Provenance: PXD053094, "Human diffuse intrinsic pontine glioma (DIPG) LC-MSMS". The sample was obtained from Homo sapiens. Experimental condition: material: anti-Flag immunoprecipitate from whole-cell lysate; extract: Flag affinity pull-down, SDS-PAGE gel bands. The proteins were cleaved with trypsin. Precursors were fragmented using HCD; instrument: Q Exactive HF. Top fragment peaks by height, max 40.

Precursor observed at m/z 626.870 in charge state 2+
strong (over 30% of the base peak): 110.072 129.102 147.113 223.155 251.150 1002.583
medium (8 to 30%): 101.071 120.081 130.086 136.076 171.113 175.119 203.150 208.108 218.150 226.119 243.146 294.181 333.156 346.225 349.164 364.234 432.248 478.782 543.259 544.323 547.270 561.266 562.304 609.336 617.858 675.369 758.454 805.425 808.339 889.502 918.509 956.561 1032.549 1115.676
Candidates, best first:
#1 HLLTLKDDAVK [99%]
Chemical formula: C56H97N15O17
Matched intensity: 64%
Bonds covered: 7 of 10
From protein: Something about silencing protein 10 (UTP3, Q9NQZ2)
Protein positions: 324-334
Protein's organism: Homo sapiens
Observed mass: 1251.725 Da
Peak assignments:
m/z 129.102: y1-H2O+
m/z 110.072: H immonium
m/z 251.150: b2+
m/z 223.155: a2+
m/z 1002.583: y9+
m/z 147.113: y1+
m/z 617.858: p-H2O++
m/z 889.502: y8+
m/z 130.086: y1-NH3+
m/z 346.225: b3-H2O+
m/z 1115.676: y10+
m/z 918.509: b8-H2O+
m/z 675.369: y6+
m/z 364.234: b3+
m/z 547.270: y5+
m/z 171.113: int AV
m/z 432.248: y4+